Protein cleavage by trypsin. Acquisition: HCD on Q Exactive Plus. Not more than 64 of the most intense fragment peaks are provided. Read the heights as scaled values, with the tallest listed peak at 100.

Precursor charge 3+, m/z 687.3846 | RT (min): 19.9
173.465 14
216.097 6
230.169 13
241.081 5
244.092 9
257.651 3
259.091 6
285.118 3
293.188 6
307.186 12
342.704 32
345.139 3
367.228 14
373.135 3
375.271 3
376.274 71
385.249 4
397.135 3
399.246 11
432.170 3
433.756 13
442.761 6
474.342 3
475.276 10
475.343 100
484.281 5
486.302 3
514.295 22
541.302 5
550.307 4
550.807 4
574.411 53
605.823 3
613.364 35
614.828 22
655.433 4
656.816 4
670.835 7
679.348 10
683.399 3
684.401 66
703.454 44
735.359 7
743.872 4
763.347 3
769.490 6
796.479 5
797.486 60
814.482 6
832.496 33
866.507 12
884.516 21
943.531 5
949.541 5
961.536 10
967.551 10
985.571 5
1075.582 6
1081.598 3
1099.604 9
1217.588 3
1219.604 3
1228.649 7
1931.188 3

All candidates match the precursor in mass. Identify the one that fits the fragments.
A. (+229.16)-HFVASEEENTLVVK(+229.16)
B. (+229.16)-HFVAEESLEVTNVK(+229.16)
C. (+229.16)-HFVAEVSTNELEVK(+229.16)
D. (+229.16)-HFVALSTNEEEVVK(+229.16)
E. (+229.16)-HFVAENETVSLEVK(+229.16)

Choice D ((+229.16)-HFVALSTNEEEVVK(+229.16)). Tally of matched b and y ions: 11 for A, 9 for B, 10 for C, 25 for D and 9 for E.

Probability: 0.99
Fragment matches: y2 = 475.343 | y1 = 376.274 | b4 = 684.401 | b5 = 797.486 | y3 = 574.411 | y4 = 703.454 | b3 = 613.364 | y5 = 832.496 | b4 2+ = 342.704 | b9 2+ = 614.828 | b2 = 514.295 | b6 = 884.516 | b1 = 367.228 | b6-H2O 2+ = 433.756 | tag ion = 230.169 | b3 2+ = 307.186 | b6-H2O = 866.507 | b5 2+ = 399.246 | b7-H2O = 967.551 | y6 = 961.536 | b10 2+ = 679.348 | b8 = 1099.604 | internal NE = 244.092 | b11-NH3 2+ = 735.359 | b9 = 1228.649 | b10-NH3 2+ = 670.835 | internal TN = 216.097 | internal EE = 259.091 | y5-H2O = 814.482 | y7 = 1075.582 | a5 = 769.490 | b6 2+ = 442.761 | b7 = 985.571 | y6-H2O = 943.531 | internal EE-H2O = 241.081 | b7-H2O 2+ = 484.281 | b8-H2O 2+ = 541.302 | b11 2+ = 743.872 | b8 2+ isotope = 550.807 | b8 2+ = 550.307 | a2 = 486.302 | internal TNE = 345.139 | internal NEE = 373.135 | b2 2+ = 257.651 | internal STNE = 432.170 | b8-H2O = 1081.598 | b9-H2O 2+ = 605.823